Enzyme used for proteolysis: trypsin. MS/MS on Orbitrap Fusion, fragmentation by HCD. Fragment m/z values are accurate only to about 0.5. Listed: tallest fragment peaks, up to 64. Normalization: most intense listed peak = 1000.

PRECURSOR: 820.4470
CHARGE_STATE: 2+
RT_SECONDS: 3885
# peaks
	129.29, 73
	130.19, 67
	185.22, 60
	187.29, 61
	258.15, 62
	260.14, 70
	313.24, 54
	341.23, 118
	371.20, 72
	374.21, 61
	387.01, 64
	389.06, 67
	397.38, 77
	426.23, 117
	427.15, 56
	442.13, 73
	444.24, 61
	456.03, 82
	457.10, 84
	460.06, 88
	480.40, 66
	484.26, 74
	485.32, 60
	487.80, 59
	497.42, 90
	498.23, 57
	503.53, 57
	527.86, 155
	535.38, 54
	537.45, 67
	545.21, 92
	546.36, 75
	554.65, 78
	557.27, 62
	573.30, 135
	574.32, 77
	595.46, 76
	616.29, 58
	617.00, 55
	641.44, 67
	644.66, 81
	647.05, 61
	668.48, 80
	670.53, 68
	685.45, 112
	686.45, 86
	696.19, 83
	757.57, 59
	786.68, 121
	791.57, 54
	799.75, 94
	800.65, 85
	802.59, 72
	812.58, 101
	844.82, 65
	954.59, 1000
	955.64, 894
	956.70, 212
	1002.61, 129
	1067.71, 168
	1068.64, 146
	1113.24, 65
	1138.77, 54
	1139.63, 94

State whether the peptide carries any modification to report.
No, there is none to report.

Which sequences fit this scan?
LAEGMALPATPQVSVR
Confidence in the match: 99%

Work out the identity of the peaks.
685.45 -> y6, 786.68 -> y7, 954.59 -> y9, 1067.71 -> y10, 1138.77 -> y11, 185.22 -> b2, 371.20 -> b4, 573.30 -> b6, 686.45 -> b7, 484.26 -> b5-18, 668.48 -> y6-17 or b7-18

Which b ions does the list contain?
b2, b4, b6 and b7.

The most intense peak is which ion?
The signal at m/z 954.59 corresponds to y9, namely the last 9 residues (PATPQVSVR), charge 1+.

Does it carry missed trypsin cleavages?
None.

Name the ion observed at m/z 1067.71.
m/z: 1067.71 | Ion: y10 | Description: the last 10 residues (LPATPQVSVR), charge 1+